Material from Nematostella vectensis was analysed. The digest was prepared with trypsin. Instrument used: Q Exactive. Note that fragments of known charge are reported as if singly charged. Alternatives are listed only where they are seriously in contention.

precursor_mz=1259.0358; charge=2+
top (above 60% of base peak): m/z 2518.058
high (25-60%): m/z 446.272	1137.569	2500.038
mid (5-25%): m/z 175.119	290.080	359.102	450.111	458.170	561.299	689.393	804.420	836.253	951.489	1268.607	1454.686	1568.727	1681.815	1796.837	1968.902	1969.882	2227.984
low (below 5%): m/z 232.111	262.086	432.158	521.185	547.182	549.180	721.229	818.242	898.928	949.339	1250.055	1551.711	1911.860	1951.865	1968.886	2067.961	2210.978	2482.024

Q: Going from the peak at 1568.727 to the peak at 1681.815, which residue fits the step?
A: The gap comes to 113.088. The residue that fits is leucine or isoleucine (L/I), residue mass 113.084.

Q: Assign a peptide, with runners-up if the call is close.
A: C(+57.02)EC(+57.02)VGDDINWMWFDKDGTLR
Estimated probability: 99%
Runners-up: none

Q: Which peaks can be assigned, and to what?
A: 175.12 = y1 | 262.09 = a2 | 290.08 = b2 | 446.27 = y4 | 450.11 = b3 | 521.19 = a4 | 549.18 = b4 | 561.30 = y5 | 689.39 = y6 | 721.23 = b6 | 804.42 = y7 | 818.24 = b7-H2O | 836.25 = b7 | 898.93 = y14++ | 949.34 = b8 | 951.49 = y8 | 1137.57 = y9 | 1268.61 = y10 | 1454.69 = y11 | 1551.71 = y12-NH3 | 1568.73 = y12 | 1681.82 = y13 | 1796.84 = y14 | 1911.86 = y15 | 1951.87 = y16-NH3 | 1968.89 = y16 | 2067.96 = y17 | 2210.98 = y18-NH3 | 2227.98 = y18

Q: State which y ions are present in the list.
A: y1, y4, y5, y6, y7, y8, y9, y10, y11, y12, y13, y14, y15, y16, y17 and y18.

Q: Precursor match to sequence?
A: We calculate m/z 1259.0352, so the error is +0.5 ppm.

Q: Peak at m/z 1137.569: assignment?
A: The peak at m/z 1137.569 comes from y9, that is, the last 9 residues (WFDKDGTLR), charge 1+.

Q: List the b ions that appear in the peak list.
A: b2, b3, b4, b6, b7 and b8.